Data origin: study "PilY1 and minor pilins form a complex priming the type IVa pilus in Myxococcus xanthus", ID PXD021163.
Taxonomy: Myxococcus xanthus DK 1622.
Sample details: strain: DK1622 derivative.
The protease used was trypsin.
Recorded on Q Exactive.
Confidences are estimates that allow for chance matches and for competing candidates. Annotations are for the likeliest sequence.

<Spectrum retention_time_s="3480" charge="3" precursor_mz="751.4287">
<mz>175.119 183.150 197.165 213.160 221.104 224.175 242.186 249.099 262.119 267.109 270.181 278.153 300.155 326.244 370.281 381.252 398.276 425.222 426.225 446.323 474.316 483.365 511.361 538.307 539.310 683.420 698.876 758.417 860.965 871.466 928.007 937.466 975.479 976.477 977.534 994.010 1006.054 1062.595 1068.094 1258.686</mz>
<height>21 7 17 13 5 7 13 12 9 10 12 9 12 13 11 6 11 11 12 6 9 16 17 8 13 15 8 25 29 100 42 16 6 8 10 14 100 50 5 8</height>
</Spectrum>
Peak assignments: y18^2 1006.054 | y15^2 871.466 | y19^2 1062.595 | y16^2 928.007 | y13^2 758.417 | y1 175.119 | b5 511.361 | a5 483.365 | y6 683.420 | b2 242.186 | int(VI) 213.160 | int(LGV) 270.181 | b4 398.276 | a4 370.281 | y17^2 977.534 | y11 1258.686 | b2-H2O 224.175 | b4-NH3 381.252
Possible sequences:
- KLGVIPETRPSVYEPVQIAR	highly likely
Matched intensity: 66%
Bonds covered: 9 of 19
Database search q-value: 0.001
Source protein: Aminotransferase, class II (MXAN_3748, Q1D5Z3)
Organism: Myxococcus xanthus
Precursor neutral mass: 2251.264 Da